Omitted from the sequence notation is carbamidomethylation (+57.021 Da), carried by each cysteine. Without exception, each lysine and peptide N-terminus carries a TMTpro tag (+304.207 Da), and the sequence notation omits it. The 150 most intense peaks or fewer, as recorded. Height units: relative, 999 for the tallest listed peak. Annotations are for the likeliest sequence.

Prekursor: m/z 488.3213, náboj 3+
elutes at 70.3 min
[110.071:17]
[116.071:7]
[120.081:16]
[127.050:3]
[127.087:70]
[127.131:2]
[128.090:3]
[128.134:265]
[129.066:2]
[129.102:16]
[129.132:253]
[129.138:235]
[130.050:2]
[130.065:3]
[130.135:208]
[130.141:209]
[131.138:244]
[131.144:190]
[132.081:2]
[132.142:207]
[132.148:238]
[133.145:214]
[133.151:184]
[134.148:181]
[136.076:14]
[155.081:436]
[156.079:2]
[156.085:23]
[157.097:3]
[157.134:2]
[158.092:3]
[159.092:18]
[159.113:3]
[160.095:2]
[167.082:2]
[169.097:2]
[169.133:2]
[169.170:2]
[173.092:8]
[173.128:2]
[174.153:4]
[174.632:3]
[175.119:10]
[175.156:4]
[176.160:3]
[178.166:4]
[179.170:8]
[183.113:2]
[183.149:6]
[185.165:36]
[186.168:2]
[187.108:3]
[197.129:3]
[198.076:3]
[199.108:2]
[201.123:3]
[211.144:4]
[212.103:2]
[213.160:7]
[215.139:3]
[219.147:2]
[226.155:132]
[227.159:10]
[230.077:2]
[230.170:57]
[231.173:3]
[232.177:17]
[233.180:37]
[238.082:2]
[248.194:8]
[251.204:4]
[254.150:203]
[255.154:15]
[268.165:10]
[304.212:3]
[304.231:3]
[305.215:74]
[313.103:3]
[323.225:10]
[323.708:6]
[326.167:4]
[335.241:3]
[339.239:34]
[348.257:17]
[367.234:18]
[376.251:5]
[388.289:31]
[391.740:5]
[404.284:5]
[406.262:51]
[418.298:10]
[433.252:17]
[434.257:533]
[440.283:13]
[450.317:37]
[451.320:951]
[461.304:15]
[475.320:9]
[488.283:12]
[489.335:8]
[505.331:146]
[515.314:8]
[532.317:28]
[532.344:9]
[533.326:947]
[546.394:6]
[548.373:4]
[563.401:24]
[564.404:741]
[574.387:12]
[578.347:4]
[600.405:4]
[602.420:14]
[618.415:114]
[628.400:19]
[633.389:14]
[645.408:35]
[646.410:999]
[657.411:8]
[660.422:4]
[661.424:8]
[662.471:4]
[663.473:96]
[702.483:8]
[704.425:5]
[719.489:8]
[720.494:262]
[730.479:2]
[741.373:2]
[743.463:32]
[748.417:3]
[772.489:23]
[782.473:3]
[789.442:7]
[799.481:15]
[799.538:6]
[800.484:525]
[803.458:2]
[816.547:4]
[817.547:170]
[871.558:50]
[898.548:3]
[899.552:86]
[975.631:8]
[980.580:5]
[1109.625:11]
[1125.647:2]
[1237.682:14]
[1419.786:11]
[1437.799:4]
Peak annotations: int PG-CO = 127.087, reporter = 127.131, int PG-CO iso1 = 128.090, reporter = 128.134, int GV-CO = 129.102, reporter = 129.132, reporter = 129.138, reporter = 130.135, reporter = 130.141, reporter = 131.138, reporter = 131.144, reporter = 132.142, reporter = 132.148, reporter = 133.145, reporter = 133.151, reporter = 134.148, int PG = 155.081, int PG iso1 = 156.085, int GV = 157.097, int LP-CO = 183.149, int VL-CO = 185.165, int VL-CO iso1 = 186.168, int LP = 211.144, int VL = 213.160, int PGV = 254.150, int PGV iso1 = 255.154, int LPG = 268.165, cleaved tag = 305.215, int VLPG = 367.234, a1 = 406.262, b1 = 434.257, y1 = 451.320, a2 = 505.331, b2-H2O = 515.314, b2 = 533.326, y2-H2O = 546.394, y2 = 564.404, a3 = 618.415, b3-H2O = 628.400, b3 = 646.410, y3 = 663.473, y4-H2O = 702.483, y4 = 720.494, b4 = 743.463, a5 = 772.489, b5-H2O = 782.473, b5 = 800.484, y5 = 817.547, a6 = 871.558, b6 = 899.552
Proposed peptides:
* EVLPGVIK | 99%
Monoisotopic mass: 1461.9416 Da
Precursor error: +0.3 ppm
Bond coverage: 7 of 7
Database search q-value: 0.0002
Precursor neutral mass: 1461.942 Da
Stretches of unproven order: none

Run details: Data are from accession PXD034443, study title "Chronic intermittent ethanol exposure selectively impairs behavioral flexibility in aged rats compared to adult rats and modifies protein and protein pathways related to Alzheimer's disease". The origin of the sample is Rattus norvegicus. Sample details: material: hippocampus; time: aged (70 weeks old at start); tmt mix: ethanol gavage and water gavage rats; fraction: 9. Digestion: trypsin. MS instrument: Q Exactive HF.